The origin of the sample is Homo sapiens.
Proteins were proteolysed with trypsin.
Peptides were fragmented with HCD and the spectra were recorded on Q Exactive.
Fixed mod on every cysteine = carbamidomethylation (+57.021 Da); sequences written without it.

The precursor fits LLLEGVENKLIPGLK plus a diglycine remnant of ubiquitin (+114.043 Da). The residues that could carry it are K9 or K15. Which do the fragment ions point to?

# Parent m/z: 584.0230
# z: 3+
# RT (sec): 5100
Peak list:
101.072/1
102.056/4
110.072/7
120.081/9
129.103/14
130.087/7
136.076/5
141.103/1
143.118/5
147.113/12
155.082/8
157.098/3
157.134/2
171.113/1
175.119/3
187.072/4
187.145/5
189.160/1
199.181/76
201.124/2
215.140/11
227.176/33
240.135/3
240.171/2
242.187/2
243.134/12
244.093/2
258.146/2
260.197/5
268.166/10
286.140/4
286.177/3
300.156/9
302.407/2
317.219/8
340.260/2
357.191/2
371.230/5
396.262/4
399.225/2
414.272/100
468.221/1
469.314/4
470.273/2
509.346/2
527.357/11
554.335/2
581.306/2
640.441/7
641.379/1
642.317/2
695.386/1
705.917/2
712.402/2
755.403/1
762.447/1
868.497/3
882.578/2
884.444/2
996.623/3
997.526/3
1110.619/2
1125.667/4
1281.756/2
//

The site is K9: LLLEGVENK(gg)LIPGLK. The ions y1 at 147.113, y4 at 414.272 and y5 at 527.357 fit K9 and not K15.

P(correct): 0.99
Peak assignments: 147.113 (y1), 260.197 (y2), 317.219 (y3), 414.272 (y4), 527.357 (y5), 640.441 (y6), 882.578 (y7), 996.623 (y8), 1125.667 (y9), 1281.756 (y11), 641.379 (y11^2), 762.447 (y13^2), 227.176 (b2), 340.260 (b3), 1110.619 (b9), 129.103 (y1-H2O), 130.087 (y1-NH3), 242.187 (y2-H2O), 396.262 (y4-H2O), 554.335 (y9-H2O^2), 199.181 (a2), 143.118 (int(GL-CO)), 155.082 (int(PG)), 157.098 (int(GV)), 171.113 (int(GL)), 187.072 (int(EG)), 215.140 (int(LE-CO)), 243.134 (int(LE)), 244.093 (int(EN)), 268.166 (int(IPG)), 286.140 (int(EGV)), 300.156 (int(LEG)), 357.191 (int(NK(gg))), 399.225 (int(LEGV)), 469.314 (int(K(gg)LI)), 470.273 (int(NK(gg)L)), 102.056 (Imm-E)